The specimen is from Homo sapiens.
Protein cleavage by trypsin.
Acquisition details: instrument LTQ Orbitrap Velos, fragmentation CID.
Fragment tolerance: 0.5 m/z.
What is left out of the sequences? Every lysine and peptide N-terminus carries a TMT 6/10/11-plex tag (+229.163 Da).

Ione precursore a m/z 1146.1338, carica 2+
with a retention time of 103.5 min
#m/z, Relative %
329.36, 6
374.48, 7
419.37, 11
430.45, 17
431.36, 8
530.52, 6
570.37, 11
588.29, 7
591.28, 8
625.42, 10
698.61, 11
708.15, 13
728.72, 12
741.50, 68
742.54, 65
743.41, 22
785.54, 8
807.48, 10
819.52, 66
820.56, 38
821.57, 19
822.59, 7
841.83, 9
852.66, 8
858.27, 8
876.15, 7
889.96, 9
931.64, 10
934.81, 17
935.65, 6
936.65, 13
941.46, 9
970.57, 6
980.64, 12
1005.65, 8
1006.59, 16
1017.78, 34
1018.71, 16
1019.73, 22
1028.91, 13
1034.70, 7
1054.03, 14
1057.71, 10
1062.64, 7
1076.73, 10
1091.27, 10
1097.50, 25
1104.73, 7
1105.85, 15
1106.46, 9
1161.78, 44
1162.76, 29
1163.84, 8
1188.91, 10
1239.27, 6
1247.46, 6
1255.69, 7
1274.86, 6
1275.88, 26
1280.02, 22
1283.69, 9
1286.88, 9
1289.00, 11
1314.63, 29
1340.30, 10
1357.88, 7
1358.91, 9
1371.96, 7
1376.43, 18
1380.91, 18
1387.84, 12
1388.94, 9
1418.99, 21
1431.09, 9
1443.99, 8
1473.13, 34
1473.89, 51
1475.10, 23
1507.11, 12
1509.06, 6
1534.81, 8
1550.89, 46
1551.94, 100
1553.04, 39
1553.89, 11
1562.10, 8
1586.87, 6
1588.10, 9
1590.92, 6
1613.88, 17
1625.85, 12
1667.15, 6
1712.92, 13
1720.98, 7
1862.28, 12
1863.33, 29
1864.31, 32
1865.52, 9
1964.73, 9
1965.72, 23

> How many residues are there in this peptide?
It has 19 residues.

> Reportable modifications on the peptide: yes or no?
None to report.

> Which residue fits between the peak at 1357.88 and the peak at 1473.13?
The two peaks differ by 115.25; this matches aspartate (D), residue mass 115.03.

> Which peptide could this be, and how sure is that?
VTPVDYLLGVADLTGELMR, probability 99%

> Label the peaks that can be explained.
419.37 [y(3)], 819.52 [y(7)], 934.81 [y(8)], 1005.65 [y(9)], 1104.73 [y(10)], 1161.78 [y(11)], 1274.86 [y(12)], 1387.84 [y(13)], 1550.89 [y(14)], 1862.28 [y(17)], 931.64 [y(17) 2+], 329.36 [b(1)], 430.45 [b(2)], 741.50 [b(5)], 1017.78 [b(7)], 1286.88 [b(10)], 1357.88 [b(11)], 1473.13 [b(12)], 530.52 [y(4)-H2O], 588.29 [y(5)-NH3], 820.56 [y(7) M+1], 935.65 [y(8) M+1], 1018.71 [b(7) M+1], 1162.76 [y(11) M+1], 1388.94 [y(13) M+1]

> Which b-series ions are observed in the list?
b1, b2, b5, b7, b10, b11 and b12.

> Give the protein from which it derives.
Translin-associated protein X (TSNAX, Q99598), residues 182 to 200.